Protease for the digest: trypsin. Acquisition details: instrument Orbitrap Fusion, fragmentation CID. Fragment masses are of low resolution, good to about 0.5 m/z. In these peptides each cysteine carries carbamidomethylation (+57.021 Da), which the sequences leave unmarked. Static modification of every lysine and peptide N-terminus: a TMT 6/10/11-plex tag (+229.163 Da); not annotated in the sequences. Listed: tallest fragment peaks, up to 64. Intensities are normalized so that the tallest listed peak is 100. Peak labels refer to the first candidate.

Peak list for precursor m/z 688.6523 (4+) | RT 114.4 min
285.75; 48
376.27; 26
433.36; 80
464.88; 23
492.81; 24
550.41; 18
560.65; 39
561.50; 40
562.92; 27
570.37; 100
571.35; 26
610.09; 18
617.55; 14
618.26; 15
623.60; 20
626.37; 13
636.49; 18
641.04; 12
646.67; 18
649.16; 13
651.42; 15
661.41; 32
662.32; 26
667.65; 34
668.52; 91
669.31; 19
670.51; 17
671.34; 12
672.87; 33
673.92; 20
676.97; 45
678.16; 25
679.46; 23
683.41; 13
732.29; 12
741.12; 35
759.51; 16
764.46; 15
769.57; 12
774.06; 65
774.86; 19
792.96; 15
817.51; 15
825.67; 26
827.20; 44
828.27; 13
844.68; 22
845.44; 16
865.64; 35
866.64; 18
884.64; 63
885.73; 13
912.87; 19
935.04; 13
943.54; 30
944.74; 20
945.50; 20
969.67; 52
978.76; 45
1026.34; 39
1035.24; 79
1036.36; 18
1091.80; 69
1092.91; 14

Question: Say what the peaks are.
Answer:
y3++: 285.75
y1: 376.27
y2: 433.36
b4++: 464.88
y7++: 492.81
y8++: 550.41
b6++: 562.92
y3: 570.37
y3 isotope: 571.35
y10++: 636.49
y4: 683.41
b9++: 741.12
b10++: 769.57
b17+++: 774.06
b11++: 827.20
b12++: 884.64
y15++: 912.87
b13++: 935.04
b14++: 978.76
b15++: 1035.24
b16++: 1091.80

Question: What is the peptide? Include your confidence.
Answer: VLKEPVNLEGDDTSLIHGK [99%]